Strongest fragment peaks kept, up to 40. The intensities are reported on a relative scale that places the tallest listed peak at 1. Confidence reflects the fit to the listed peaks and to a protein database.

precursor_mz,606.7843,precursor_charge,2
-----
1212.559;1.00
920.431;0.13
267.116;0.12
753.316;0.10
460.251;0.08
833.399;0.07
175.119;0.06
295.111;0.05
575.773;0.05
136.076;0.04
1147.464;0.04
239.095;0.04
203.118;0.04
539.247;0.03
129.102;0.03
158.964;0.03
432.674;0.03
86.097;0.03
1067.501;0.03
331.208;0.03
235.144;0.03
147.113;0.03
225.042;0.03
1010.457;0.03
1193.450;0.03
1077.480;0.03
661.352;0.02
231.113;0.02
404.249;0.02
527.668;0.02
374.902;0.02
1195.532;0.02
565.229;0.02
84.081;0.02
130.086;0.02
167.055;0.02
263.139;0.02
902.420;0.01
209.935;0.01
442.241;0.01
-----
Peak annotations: 175.12 -> y1 +R, 331.21 -> y3 +GV, 460.25 -> y4 +E, 263.14 -> b2 +YV, 753.32 -> b7, 442.24 -> y4-H2O, 235.14 -> a2, 1212.56 -> prec, 136.08 -> imm. Y
Assignment: YVANPADEGVR plus a sodium ion in place of a proton (+21.982 Da), site not determined
Confidence: toss-up, 40%

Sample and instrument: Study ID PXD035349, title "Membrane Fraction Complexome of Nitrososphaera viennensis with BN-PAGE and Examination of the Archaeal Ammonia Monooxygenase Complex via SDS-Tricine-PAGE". Species of origin: Nitrososphaera viennensis EN76. Membrane fractions were isolated by ultracentrifugation, solubilised with DDM and separated by 3-12% BN-PAGE or 15% SDS-Tricine-PAGE. Gel bands were reduced, alkylated and digested with trypsin, chymotrypsin or GluC, then desalted on C18 StageTips. Analysis by nanoLC-MS/MS on a Q Exactive HF-X with HCD. Sample conditions: strain: EN76; material: membrane fraction; medium: freshwater medium with ammonium chloride and pyruvate; setting: continuous bioreactor culture; extract: n-dodecyl-beta-D-maltoside solubilised membrane proteins, gel bands. The peptides result from digestion with trypsin. Fragments with a clear isotope pattern were recalculated as singly charged ions.